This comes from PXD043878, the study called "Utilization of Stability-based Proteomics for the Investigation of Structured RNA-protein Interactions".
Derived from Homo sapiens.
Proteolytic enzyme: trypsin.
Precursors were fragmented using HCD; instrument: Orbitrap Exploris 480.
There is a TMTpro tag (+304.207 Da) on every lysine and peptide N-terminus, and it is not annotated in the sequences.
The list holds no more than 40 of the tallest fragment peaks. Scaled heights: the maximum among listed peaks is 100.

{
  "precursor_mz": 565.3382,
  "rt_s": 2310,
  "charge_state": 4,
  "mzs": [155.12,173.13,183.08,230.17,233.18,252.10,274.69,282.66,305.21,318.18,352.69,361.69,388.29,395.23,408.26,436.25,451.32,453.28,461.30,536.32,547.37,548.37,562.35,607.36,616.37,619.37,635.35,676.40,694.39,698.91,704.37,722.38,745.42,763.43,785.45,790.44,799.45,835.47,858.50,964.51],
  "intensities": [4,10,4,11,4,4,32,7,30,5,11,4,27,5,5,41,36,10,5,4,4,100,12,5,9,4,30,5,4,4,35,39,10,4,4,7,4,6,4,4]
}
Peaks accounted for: y2 = 548.37; b1 = 436.25; b4 = 722.38; y1 = 451.32; b4-H2O = 704.37; y2 2+ = 274.69; b3 = 635.35; tag ion = 305.21; internal-EK = 562.35; b10-H2O 2+ = 790.44; b5 = 835.47; a1 = 408.26; internal-EKGG = 676.40; a3 = 607.36; a4 = 694.39; internal-EKG = 619.37; b7 2+ = 698.91; b10 2+ = 799.45; b6 = 964.51; a2 = 536.32
Sequence: MQASIEKGGSLPK (confident, 99%)
Mods: only the fixed ones | Formula: C81[13C]21H175N19[15N]6O28S | Theoretical neutral mass: 2257.3286 Da | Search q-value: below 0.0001 | Species: Homo sapiens | Order taken from the database: Q2-A3, G8-S10